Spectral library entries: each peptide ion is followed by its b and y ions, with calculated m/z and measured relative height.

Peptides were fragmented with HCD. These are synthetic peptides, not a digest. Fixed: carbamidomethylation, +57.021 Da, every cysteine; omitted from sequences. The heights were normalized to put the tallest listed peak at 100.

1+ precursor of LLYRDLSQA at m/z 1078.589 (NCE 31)
227.175 = 43 (b_2)
305.146 = 8 (y_3)
390.239 = 13 (b_3)
418.230 = 4 (y_4)
546.340 = 48 (b_4)
661.367 = 100 (b_5)
689.358 = 13 (y_6)
774.451 = 13 (b_6)
852.421 = 23 (y_7)
861.483 = 25 (b_7)
965.505 = 8 (y_8)
989.541 = 51 (b_8)

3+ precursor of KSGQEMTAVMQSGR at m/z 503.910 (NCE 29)
175.119 = 16 (y_1)
216.134 = 4 (b_2)
232.140 = 4 (y_2)
289.639 = 8 (y_5^2+)
319.172 = 26 (y_3)
339.174 = 3 (y_6^2+)
401.214 = 3 (b_4)
447.231 = 64 (y_4)
530.257 = 19 (b_5)
578.271 = 100 (y_5)
661.297 = 13 (b_6)
668.305 = 3 (b_13^2+)
677.340 = 47 (y_6)
748.377 = 19 (y_7)
762.345 = 14 (b_7)
833.382 = 52 (b_8)
849.425 = 14 (y_8)
932.451 = 28 (b_9)

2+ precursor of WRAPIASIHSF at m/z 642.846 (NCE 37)
166.086 = 100 (y_1)
253.118 = 21 (y_2)
343.188 = 9 (b_2)
390.177 = 9 (y_3)
516.791 = 10 (b_9^2+)
624.362 = 10 (b_5)
695.399 = 10 (b_6)
782.431 = 57 (b_7)
895.515 = 65 (b_8)

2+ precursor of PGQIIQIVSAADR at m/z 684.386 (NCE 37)
155.081 = 7 (b_2)
175.119 = 27 (y_1)
283.140 = 100 (b_3)
290.146 = 1 (y_2)
361.183 = 1 (y_3)
396.224 = 28 (b_4)
432.220 = 5 (y_4)
509.308 = 5 (b_5)
519.252 = 16 (y_5)
618.321 = 24 (y_6)
637.367 = 3 (b_6)
731.405 = 27 (y_7)
859.463 = 48 (y_8)
972.547 = 59 (y_9)
1085.631 = 22 (y_10)
1213.690 = 2 (y_11)
1270.711 = 12 (y_12)

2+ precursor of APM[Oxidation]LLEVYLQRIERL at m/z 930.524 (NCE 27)
169.097 = 4 (b_2)
288.203 = 87 (y_2)
417.246 = 12 (y_3)
429.217 = 26 (b_4)
530.330 = 21 (y_4)
542.301 = 23 (b_5)
595.356 = 43 (y_9^2+)
671.343 = 27 (b_6)
716.420 = 8 (y_11^2+)
770.412 = 21 (b_7)
772.962 = 22 (y_12^2+)
814.489 = 43 (y_6)
846.479 = 44 (y_13^2+)
864.977 = 100 (b_14^2+)
895.006 = 20 (y_14^2+)
933.475 = 11 (b_8)
1090.637 = 8 (y_8)
1189.705 = 18 (y_9)
1318.748 = 8 (y_10)
1572.845 = 34 (b_13)

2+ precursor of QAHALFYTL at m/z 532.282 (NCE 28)
132.102 = 51 (y_1)
200.103 = 6 (b_2)
233.150 = 100 (y_2)
337.162 = 9 (b_3)
396.213 = 7 (y_3)
408.199 = 10 (b_4)
416.211 = 6 (b_7^2+)
466.735 = 5 (b_8^2+)
521.283 = 25 (b_5)
668.352 = 69 (b_6)
831.415 = 79 (b_7)
932.462 = 22 (b_8)

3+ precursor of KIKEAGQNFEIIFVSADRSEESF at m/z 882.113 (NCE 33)
166.086 = 57 (y_1)
242.186 = 14 (b_2)
253.118 = 36 (y_2)
370.281 = 8 (b_3)
435.246 = 9 (b_8^2+)
499.324 = 6 (b_4)
508.780 = 15 (b_9^2+)
570.361 = 12 (b_5)
573.301 = 59 (b_10^2+)
627.382 = 4 (b_6)
629.843 = 47 (b_11^2+)
686.385 = 14 (b_12^2+)
754.337 = 28 (y_6)
759.919 = 6 (b_13^2+)
940.401 = 37 (y_8)
1016.552 = 8 (b_9)
1027.433 = 100 (y_9)
1126.501 = 58 (y_10)
1145.595 = 28 (b_10)
1196.611 = 5 (b_21^2+)
1258.679 = 16 (b_11)
1273.570 = 58 (y_11)
1371.763 = 5 (b_12)
1386.654 = 16 (y_12)
1499.738 = 4 (y_13)

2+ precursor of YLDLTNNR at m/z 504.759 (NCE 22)
175.119 = 1 (y_1)
277.155 = 42 (b_2)
289.162 = 1 (y_2)
309.172 = 1 (y_5^2+)
366.685 = 1 (y_6^2+)
392.182 = 23 (b_3)
403.205 = 8 (y_3)
423.227 = 4 (y_7^2+)
504.252 = 31 (y_4)
505.266 = 34 (b_4)
606.313 = 1 (b_5)
617.337 = 17 (y_5)
720.356 = 1 (b_6)
732.363 = 100 (y_6)
834.399 = 1 (b_7)
845.448 = 9 (y_7)

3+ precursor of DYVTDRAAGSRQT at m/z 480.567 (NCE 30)
120.066 = 1 (y_1)
248.124 = 1 (y_2)
279.098 = 15 (b_2)
378.166 = 1 (b_3)
423.731 = 7 (y_8^2+)
481.244 = 10 (y_9^2+)
491.257 = 1 (y_4)
531.768 = 67 (y_10^2+)
548.279 = 3 (y_5)
581.302 = 100 (y_11^2+)
619.316 = 1 (y_6)
662.834 = 2 (y_12^2+)
690.353 = 1 (y_7)
750.342 = 1 (b_6)